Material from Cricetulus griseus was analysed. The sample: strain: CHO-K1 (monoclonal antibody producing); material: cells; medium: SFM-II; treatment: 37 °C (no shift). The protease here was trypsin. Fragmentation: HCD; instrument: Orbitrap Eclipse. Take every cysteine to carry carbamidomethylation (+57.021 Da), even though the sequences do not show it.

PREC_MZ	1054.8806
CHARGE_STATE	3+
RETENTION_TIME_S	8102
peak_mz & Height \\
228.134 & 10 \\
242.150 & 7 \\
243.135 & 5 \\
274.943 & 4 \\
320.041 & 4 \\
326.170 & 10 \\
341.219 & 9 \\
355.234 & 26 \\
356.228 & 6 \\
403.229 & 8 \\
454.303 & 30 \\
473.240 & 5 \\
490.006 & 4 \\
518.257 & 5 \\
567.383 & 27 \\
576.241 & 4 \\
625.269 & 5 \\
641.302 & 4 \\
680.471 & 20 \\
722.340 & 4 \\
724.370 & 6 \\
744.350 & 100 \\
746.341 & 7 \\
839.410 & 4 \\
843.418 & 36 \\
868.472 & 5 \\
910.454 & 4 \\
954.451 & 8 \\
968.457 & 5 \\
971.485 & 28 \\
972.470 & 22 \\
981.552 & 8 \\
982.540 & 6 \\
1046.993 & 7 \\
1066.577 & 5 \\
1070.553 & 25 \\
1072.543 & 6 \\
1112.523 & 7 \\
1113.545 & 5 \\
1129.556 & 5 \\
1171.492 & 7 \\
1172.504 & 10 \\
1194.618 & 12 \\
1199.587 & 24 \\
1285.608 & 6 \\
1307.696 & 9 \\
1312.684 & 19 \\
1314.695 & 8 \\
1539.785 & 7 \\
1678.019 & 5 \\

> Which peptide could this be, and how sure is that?
#1 LIQVLIGDEPEVGMENLLEVQVPEDVER [0.99]

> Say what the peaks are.
ion	m/z
internal-QV	228.13
internal-IQ	242.15
internal-LE	243.14
internal-PEV	326.17
internal-IQV	341.22
b3	355.23
y3	403.23
b4	454.30
y4	518.26
b5	567.38
b6	680.47
y6	744.35
y7	843.42
y8-NH3	954.45
y8	971.49
b9	981.55
y9	1070.55
y10	1199.59
y11	1312.68
y13	1539.79

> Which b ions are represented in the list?
b3, b4, b5, b6 and b9.

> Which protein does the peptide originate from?
Protein HGH1 homolog (Hgh1, A0A3L7I2W2), residues 341 to 368; the same sequence is also encoded elsewhere (other genes: 1).

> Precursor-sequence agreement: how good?
The m/z should be 1054.8795 in theory, so the error is +1.1 ppm.